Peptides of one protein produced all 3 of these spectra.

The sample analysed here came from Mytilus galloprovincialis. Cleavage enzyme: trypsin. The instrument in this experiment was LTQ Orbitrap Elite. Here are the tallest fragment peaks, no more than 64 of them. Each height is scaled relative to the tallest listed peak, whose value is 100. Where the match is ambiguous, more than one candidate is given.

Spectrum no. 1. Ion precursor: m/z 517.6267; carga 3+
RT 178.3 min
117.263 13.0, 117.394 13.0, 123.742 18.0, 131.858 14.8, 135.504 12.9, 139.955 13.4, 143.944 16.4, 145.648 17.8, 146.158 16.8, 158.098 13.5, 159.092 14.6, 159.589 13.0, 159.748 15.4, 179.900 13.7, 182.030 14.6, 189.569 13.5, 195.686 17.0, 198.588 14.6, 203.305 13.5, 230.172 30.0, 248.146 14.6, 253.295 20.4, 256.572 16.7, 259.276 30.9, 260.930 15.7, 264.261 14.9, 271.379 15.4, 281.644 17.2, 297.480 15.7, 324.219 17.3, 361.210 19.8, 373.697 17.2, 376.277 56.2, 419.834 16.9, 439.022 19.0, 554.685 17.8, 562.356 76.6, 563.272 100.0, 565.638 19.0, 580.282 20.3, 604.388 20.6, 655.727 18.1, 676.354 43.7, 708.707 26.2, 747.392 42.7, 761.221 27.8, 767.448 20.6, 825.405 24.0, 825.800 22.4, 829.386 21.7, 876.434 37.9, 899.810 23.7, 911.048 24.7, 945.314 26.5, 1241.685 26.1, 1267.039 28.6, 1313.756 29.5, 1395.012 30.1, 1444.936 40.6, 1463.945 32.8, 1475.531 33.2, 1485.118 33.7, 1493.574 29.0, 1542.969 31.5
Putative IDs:
1) (tmt)-MSDLAELWK(tmt)	0.99
Peak identities: 376.277 = y1, 562.356 = y2, 361.210 = b1, 563.272 = b3, 676.354 = b4, 747.392 = b5, 876.434 = b6, 159.092 = W immonium, 230.172 = whole tag

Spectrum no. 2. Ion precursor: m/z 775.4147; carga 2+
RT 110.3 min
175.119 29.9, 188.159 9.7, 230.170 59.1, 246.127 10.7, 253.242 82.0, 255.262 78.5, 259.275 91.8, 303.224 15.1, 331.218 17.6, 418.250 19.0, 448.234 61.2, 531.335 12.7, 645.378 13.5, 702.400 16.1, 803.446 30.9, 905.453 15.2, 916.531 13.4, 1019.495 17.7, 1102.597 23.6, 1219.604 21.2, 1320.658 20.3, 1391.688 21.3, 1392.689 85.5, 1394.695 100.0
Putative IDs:
1) (tmt)-TSLNGTLADC(cam)IR	0.99
Peak identities: 175.119 = y1, 448.234 = y3, 905.453 = y8, 1019.495 = y9, 1219.604 = y11, 331.218 = b1, 418.250 = b2, 531.335 = b3, 645.378 = b4, 702.400 = b5, 803.446 = b6, 916.531 = b7, 1102.597 = b9, 303.224 = a1, 230.170 = whole tag

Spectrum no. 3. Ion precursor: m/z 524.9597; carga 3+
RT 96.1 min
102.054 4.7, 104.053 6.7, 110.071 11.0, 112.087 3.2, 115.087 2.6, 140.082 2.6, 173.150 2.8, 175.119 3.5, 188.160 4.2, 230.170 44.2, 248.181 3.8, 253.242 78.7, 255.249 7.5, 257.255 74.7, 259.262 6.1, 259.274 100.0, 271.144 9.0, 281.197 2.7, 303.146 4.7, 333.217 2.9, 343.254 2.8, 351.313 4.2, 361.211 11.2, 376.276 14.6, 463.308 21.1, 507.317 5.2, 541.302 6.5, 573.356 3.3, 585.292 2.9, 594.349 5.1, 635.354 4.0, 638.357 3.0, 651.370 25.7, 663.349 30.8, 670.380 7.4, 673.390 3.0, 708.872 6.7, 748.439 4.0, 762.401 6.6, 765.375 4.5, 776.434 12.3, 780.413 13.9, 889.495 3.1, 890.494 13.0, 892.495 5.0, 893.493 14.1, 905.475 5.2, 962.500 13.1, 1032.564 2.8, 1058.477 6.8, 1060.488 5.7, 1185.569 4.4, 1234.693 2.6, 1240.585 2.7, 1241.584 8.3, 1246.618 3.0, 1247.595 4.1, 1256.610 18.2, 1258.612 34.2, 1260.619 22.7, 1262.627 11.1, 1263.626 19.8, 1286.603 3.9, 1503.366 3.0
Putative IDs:
1) (tmt)-MYRLEGMSK(tmt)	0.99
Peak identities: 376.276 = y1, 463.308 = y2, 594.349 = y3, 651.370 = y4, 780.413 = y5, 893.493 = y6, 361.211 = b1, 762.401 = y5-H2O, 1032.564 = y7-NH3, 663.349 = b3-NH3, 776.434 = b4-NH3, 905.475 = b5-NH3, 962.500 = b6-NH3, 333.217 = a1, 102.054 = E immonium, 104.053 = M immonium, 112.087 = R-NH3 immonium, 230.170 = whole tag

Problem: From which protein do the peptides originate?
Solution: Arginine kinase (MGAL_10B039074, A0A8B6G3L2).

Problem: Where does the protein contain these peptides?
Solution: MSDLAELWK (20-28), TSLNGTLADCIR (60-71), MYRLEGMSK (183-191).

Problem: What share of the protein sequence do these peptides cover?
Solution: Together they cover 30 out of 366 residues (8%).